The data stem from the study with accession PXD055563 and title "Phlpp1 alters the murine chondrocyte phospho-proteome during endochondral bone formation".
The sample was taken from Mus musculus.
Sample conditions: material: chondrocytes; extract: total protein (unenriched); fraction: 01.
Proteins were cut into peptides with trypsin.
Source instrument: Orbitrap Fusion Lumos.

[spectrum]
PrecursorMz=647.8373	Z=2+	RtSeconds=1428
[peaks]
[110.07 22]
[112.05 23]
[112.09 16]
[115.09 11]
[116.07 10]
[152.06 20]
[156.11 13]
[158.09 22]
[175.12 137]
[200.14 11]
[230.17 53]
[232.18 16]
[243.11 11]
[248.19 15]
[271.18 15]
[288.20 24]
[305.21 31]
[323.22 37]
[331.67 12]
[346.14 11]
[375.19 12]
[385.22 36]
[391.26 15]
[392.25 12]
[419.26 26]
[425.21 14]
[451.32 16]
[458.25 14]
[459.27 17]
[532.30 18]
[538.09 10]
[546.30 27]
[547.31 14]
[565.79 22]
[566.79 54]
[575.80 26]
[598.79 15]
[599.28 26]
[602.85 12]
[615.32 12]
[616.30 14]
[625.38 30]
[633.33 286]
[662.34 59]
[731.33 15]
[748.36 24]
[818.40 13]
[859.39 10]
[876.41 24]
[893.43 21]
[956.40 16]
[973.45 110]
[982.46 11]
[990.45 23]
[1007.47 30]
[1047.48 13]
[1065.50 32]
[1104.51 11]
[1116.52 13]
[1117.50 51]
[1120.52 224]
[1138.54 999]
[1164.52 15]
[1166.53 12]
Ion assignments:
112.09	R-NH3 immonium
158.09	y1-NH3
175.12	y1
271.18	y2-NH3
288.20	y2
305.21	intact tag
346.14	internal SSGN
385.22	y3-NH3
391.26	a1
419.26	b1
459.27	y4
546.30	y5
547.31	b2
615.32	y6-H2O
616.30	y6-NH3
633.33	y6
662.34	b3
731.33	y7-NH3
748.36	y7
818.40	b5-H2O
859.39	y8-NH3
876.41	y8
893.43	b6
1007.47	b7
Suggested sequence: [+304.2071]-NQDSSGNLR
Conf.: 0.99
PTMs: a TMTpro tag on the N-terminus | Formula: C45[13C]7H88N16[15N]2O20 | Theoretical neutral mass: 1293.6598 Da | Share of listed intensity explained: 30% | Backbone bonds with an ion: 8 of 8 | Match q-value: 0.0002 | Source protein: CWF19-like protein 2 (Cwf19l2, Q8BG79) | Residues: 351-359 | Protein's organism: Mus musculus | Observed mass: 1293.660 Da